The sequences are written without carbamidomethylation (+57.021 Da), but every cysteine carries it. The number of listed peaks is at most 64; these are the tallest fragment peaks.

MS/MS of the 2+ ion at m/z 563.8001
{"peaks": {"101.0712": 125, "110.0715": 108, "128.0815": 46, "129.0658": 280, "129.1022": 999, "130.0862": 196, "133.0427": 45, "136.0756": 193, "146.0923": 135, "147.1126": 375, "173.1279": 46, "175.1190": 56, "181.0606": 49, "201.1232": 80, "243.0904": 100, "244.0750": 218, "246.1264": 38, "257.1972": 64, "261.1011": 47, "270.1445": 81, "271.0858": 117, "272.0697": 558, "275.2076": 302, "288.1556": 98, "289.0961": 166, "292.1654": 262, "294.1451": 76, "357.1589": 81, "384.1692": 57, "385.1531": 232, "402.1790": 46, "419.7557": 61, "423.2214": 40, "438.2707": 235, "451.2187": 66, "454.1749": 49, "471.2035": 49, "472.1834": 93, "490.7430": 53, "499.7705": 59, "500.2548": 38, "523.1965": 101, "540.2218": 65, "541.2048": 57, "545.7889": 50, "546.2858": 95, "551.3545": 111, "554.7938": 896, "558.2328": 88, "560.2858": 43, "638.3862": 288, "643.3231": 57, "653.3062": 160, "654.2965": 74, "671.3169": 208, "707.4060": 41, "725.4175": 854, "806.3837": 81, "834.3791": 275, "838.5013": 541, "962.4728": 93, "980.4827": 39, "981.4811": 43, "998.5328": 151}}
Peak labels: 101.0712 = a1; 129.1022 = y1-H2O; 130.0862 = y1-NH3; 133.0427 = C(cam) immonium; 136.0756 = Y immonium; 147.1126 = y1; 173.1279 = internal LS-CO; 201.1232 = internal LS; 257.1972 = y2-H2O; 261.1011 = a2; 270.1445 = internal LSS-H2O; 271.0858 = b2-H2O; 272.0697 = b2-NH3; 275.2076 = y2; 288.1556 = internal LSS; 289.0961 = b2; 292.1654 = internal YK; 384.1692 = b3-H2O; 385.1531 = b3-NH3; 402.1790 = b3; 419.7557 = y7++; 438.2707 = y3; 451.2187 = internal SSLY; 471.2035 = b4-H2O; 472.1834 = b4-NH3; 490.7430 = b8++; 499.7705 = y8++; 551.3545 = y4; 554.7938 = precursor-H2O++; 558.2328 = b5-H2O; 638.3862 = y5; 671.3169 = b6-H2O; 707.4060 = y6-H2O; 725.4175 = y6; 834.3791 = b7-H2O; 838.5013 = y7; 962.4728 = b8-H2O; 980.4827 = b8; 981.4811 = b8 13C; 998.5328 = y8
Top candidate: QCLSSLYKK
Confidence: 0.99
Mods: only the fixed ones
Cleavages seen: 8 of 8
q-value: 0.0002
Taxon: Homo sapiens
Order not shown by the fragments: none

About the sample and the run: The sample analysed here came from Homo sapiens. Tissue homogenized, TCA precipitated, reduced/alkylated, Lys-C/trypsin in-solution digest, C18 SepPak desalting, high-pH reversed-phase prefractionation into 12 fractions; nano-LC C18 1 h gradient, Q Exactive HF, positive ESI, data-dependent Top12 HCD. Recorded for this sample: material: right atrium biopsy; clinical group: mitral valve regurgitation; fraction: 6. Peptides were generated by digestion with trypsin. Peptide fragmentation: HCD.